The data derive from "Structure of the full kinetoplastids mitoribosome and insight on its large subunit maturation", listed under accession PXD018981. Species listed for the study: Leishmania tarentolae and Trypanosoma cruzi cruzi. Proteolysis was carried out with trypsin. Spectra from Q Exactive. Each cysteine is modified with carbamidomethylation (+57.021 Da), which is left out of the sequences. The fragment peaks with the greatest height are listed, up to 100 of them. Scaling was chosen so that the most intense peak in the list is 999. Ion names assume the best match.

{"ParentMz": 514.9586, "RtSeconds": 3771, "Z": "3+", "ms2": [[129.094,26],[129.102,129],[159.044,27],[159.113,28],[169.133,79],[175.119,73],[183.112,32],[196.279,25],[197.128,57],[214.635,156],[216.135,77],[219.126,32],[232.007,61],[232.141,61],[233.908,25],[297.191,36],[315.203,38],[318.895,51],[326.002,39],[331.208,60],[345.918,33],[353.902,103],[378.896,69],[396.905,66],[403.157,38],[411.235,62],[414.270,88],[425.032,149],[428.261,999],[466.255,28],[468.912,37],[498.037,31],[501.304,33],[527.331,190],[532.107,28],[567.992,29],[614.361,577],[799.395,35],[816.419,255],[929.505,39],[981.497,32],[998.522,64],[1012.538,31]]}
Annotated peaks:
mz,ion
175.119,y1 +R
232.141,y2 +G
331.208,y3 +V
428.261,y4 +P
214.635,y4(2+)
527.331,y5 +V
614.361,y6 +S
216.135,b2 +SK
315.203,b3 +V
414.270,b4 +V
501.304,b5 +S
816.419,b9
929.505,b10 +I
411.235,y4-17
297.191,b3-18
799.395,b9-17
998.522,b11-18
169.133,VP-28 internal
197.128,VP internal
First choice: SKVVSSGGNISVPVGR (prob. 99%)
Mods: none | Elemental formula: C65H115N21O22 | Theoretical neutral mass: 1541.8526 Da | Intensity explained: 72% | Backbone bonds with an ion: 11 of 15 | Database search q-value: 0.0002 | Neutral mass: 1541.854 Da